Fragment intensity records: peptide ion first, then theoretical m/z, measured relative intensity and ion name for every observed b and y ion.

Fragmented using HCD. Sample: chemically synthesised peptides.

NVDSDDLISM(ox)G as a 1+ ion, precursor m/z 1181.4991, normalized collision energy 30
(872.400, 250) [b8];
(759.316, 999) [b7];
(646.231, 749) [b6];
(531.205, 160) [b5];
(423.191, 200) [y4];
(416.178, 90) [b4];
(329.146, 190) [b3];
(310.107, 420) [y3];
(223.075, 150) [y2];
(214.119, 390) [b2]

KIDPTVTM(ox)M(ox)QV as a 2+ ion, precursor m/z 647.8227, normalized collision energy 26
(1177.559, 60) [b10];
(1053.459, 70) [y9];
(1049.501, 230) [b9];
(938.432, 300) [y8];
(902.465, 340) [b8];
(841.379, 10) [y7];
(755.430, 190) [b7];
(740.332, 60) [y6];
(654.382, 999) [b6];
(641.263, 490) [y5];
(589.283, 210) [b10++];
(555.314, 150) [b5];
(540.216, 120) [y4];
(525.254, 180) [b9++];
(454.266, 20) [b4];
(451.736, 60) [b8++];
(393.180, 270) [y3];
(357.213, 579) [b3];
(246.145, 110) [y2];
(242.186, 60) [b2];
(118.086, 10) [y1]

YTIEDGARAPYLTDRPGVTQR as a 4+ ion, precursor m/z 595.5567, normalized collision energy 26
(739.385, 398) [y20+++];
(737.394, 11) [y13++];
(705.703, 999) [y19+++];
(701.875, 21) [y12++];
(668.008, 440) [y18+++];
(657.368, 11) [y6];
(653.349, 11) [y11++];
(624.994, 183) [y17+++];
(586.652, 150) [y16+++];
(571.817, 11) [y10++];
(515.275, 11) [y9++];
(407.238, 32) [y7++];
(265.118, 140) [b2]

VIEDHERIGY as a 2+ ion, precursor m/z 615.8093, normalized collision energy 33
(1131.543, 70) [y9];
(1018.459, 999) [y8];
(889.416, 370) [y7];
(879.432, 20) [b7];
(774.389, 460) [y6];
(723.331, 30) [b6];
(637.330, 240) [y5];
(594.288, 30) [b5];
(566.275, 519) [y9++];
(525.272, 90) [b9++];
(509.733, 370) [y8++];
(508.288, 170) [y4];
(496.762, 30) [b8++];
(457.229, 20) [b4];
(445.212, 170) [y7++];
(440.220, 110) [b7++];
(387.698, 190) [y6++];
(352.187, 10) [y3];
(342.202, 20) [b3];
(239.103, 40) [y2];
(213.160, 270) [b2];
(182.081, 100) [y1]

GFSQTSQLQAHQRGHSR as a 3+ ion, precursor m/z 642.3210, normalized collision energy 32
(860.933, 719) [y15++];
(817.417, 280) [y14++];
(753.388, 999) [y13++];
(735.366, 20) [b13++];
(702.864, 729) [y12++];
(659.348, 190) [y11++];
(612.332, 10) [y5];
(595.318, 170) [y10++];
(538.776, 130) [y9++];
(474.747, 80) [y8++];
(456.231, 20) [y4];
(439.229, 40) [y7++];
(370.699, 20) [y6++];
(292.129, 60) [b3];
(205.097, 160) [b2];
(175.119, 40) [y1]

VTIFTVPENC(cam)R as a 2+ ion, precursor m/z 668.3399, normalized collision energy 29
(1135.556, 80) [y9];
(1022.472, 350) [y8];
(875.404, 380) [y7];
(774.356, 200) [y6];
(675.288, 999) [y5];
(578.235, 10) [y4];
(562.324, 20) [b5];
(461.276, 20) [b4];
(449.193, 40) [y3];
(338.148, 30) [y5++];
(314.207, 40) [b3];
(201.123, 90) [b2]

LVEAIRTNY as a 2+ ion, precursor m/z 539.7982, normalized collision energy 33
(965.505, 120) [y8];
(897.515, 20) [b8];
(866.437, 999) [y7];
(737.394, 290) [y6];
(682.425, 10) [b6];
(666.357, 110) [y5];
(553.273, 70) [y4];
(413.239, 20) [b4];
(342.202, 40) [b3];
(213.160, 210) [b2];
(182.081, 40) [y1]

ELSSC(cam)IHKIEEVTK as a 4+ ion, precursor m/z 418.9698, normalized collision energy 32
(983.552, 200) [y8];
(846.493, 430) [y7];
(718.398, 519) [y6];
(715.869, 120) [y12++];
(713.356, 40) [b12++];
(672.353, 809) [y11++];
(628.837, 839) [y10++];
(605.314, 350) [y5];
(548.822, 400) [y9++];
(492.280, 999) [y8++];
(477.582, 400) [y12+++];
(476.271, 250) [y4];
(448.571, 310) [y11+++];
(423.750, 140) [y7++];
(419.560, 140) [y10+++];
(347.229, 190) [y3];
(248.160, 559) [y2];
(243.134, 40) [b2];
(147.113, 629) [y1]

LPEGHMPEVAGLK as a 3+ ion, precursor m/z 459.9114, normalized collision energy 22
(844.460, 22) [y8];
(713.419, 174) [y7];
(665.308, 43) [b6];
(632.821, 999) [y12++];
(616.366, 11) [y6];
(584.295, 196) [y11++];
(559.769, 11) [b11++];
(534.267, 98) [b5];
(519.774, 54) [y10++];
(491.263, 11) [y9++];
(487.324, 22) [y5];
(446.205, 11) [b8++];
(422.733, 43) [y8++];
(388.255, 22) [y4];
(357.213, 217) [y7++];
(333.157, 33) [b6++];
(267.637, 22) [b5++];
(211.144, 33) [b2];
(147.113, 22) [y1]

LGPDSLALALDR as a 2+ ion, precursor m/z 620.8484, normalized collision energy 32
(1127.605, 170) [y11];
(1070.584, 100) [y10];
(973.531, 280) [y9];
(858.504, 450) [y8];
(771.472, 330) [y7];
(658.388, 999) [y6];
(654.346, 50) [b7];
(587.351, 500) [y5];
(583.309, 20) [b6];
(564.306, 110) [y11++];
(535.796, 559) [y10++];
(474.267, 400) [y4];
(470.225, 80) [b5];
(403.230, 130) [y3];
(383.193, 70) [b4];
(290.146, 70) [y2];
(268.166, 10) [b3];
(175.119, 180) [y1];
(171.113, 60) [b2]

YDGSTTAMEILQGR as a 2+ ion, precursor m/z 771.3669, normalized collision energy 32
(1378.663, 130) [y13];
(1263.636, 310) [y12];
(1206.615, 140) [y11];
(1119.583, 490) [y10];
(1018.535, 779) [y9];
(956.367, 20) [b9];
(917.487, 919) [y8];
(846.450, 999) [y7];
(827.324, 10) [b8];
(715.410, 629) [y6];
(696.284, 20) [b7];
(625.246, 20) [b6];
(586.367, 470) [y5];
(524.199, 10) [b5];
(473.283, 569) [y4];
(423.151, 80) [b4];
(360.199, 390) [y3];
(336.119, 330) [b3];
(279.098, 569) [b2];
(232.140, 360) [y2];
(175.119, 110) [y1]

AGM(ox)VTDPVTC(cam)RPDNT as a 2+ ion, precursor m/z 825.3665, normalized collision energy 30
(1374.632, 100) [y12];
(1275.563, 360) [y11];
(1204.545, 20) [b11];
(1174.516, 290) [y10];
(1059.489, 999) [y9];
(962.436, 40) [y8];
(863.368, 220) [y7];
(787.365, 40) [b8];
(762.320, 90) [y6];
(602.289, 50) [y5];
(591.244, 110) [b6];
(530.248, 40) [y9++];
(476.217, 90) [b5];
(446.188, 50) [y4];
(375.170, 140) [b4];
(276.101, 589) [b3]